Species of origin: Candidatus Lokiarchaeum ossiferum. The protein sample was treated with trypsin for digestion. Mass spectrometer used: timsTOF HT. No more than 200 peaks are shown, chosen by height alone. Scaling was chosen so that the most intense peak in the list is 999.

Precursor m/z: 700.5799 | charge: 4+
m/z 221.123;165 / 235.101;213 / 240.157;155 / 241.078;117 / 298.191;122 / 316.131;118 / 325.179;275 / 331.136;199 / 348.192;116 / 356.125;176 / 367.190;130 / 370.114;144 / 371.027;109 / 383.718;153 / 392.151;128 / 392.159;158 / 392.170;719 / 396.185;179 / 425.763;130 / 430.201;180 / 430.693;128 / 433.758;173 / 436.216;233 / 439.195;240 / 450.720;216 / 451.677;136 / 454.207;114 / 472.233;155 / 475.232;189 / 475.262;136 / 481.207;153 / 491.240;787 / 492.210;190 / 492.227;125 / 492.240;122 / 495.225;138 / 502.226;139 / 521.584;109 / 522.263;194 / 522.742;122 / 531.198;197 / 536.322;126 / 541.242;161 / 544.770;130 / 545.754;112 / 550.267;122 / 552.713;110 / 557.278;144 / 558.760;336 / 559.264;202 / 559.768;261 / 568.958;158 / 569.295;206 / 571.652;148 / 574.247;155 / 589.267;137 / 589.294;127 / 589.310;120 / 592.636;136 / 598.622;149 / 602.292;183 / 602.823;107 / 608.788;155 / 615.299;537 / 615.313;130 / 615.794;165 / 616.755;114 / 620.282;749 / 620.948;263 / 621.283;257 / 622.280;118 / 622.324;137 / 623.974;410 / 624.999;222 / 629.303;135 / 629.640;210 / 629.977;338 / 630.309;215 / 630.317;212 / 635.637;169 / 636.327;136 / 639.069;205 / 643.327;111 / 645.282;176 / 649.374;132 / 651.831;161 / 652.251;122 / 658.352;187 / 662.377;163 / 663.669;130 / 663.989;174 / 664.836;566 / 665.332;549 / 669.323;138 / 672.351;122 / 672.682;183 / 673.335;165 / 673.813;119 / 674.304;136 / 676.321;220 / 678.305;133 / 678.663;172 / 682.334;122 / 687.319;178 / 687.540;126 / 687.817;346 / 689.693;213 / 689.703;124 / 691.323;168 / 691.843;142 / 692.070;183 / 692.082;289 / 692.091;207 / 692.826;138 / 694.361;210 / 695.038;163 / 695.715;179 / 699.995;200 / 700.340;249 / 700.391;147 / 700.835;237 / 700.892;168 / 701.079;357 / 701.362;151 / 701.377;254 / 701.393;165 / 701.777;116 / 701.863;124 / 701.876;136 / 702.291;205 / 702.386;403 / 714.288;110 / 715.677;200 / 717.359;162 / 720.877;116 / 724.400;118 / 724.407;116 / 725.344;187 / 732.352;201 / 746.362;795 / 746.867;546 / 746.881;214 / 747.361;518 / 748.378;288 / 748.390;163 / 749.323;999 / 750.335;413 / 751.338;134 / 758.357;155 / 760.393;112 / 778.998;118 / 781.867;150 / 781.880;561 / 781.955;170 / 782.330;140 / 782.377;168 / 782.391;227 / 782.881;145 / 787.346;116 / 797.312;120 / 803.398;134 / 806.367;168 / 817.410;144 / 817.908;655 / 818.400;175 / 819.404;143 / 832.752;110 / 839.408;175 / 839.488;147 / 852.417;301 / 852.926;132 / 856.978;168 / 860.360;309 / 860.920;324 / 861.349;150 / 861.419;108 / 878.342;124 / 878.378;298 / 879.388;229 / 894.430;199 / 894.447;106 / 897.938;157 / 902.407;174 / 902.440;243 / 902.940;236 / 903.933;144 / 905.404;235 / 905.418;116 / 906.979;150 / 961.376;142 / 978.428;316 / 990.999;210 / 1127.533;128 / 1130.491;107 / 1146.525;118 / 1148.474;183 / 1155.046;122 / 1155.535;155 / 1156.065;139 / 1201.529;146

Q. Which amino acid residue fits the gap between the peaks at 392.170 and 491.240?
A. The gap is 99.070, which matches valine (V), residue mass 99.068.

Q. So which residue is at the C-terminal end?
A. Arginine (R)

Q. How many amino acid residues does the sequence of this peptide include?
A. A total of 25 residues.

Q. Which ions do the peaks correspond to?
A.
mz,ion
749.32,y6
746.36,b13 2+
491.24,y4
620.28,y5
392.17,y3
664.84,b12 2+
781.88,b14 2+
665.33,b12 2+ iso1
746.87,b13 2+ iso1
615.30,b11 2+
558.76,b10 2+
860.92,b16 2+
978.43,y8
860.36,y7-NH3
852.42,b16-NH3 2+
559.77,b10 2+ iso2
621.28,y5 iso1
902.44,b17-H2O 2+
439.20,y7 2+
902.94,b17-H2O 2+ iso1
905.40,b8
559.26,b10 2+ iso1
658.35,int(PNIVYA)
782.38,b14 2+ iso1
481.21,y8-NH3 2+
782.88,b14 2+ iso2
817.41,b15 2+
803.40,b22 3+
852.93,b16-NH3 2+ iso1
492.24,y4 iso1
1155.05,b21 2+
1146.53,b21-NH3 2+
521.58,b14 3+
861.42,b16 2+ iso1

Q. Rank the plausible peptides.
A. LSDDHISHPNIVYAASTTQEEVGC[Carbamidomethyl]R
Reliability: 99%

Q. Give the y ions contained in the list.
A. y3, y4, y5, y6, y7 and y8.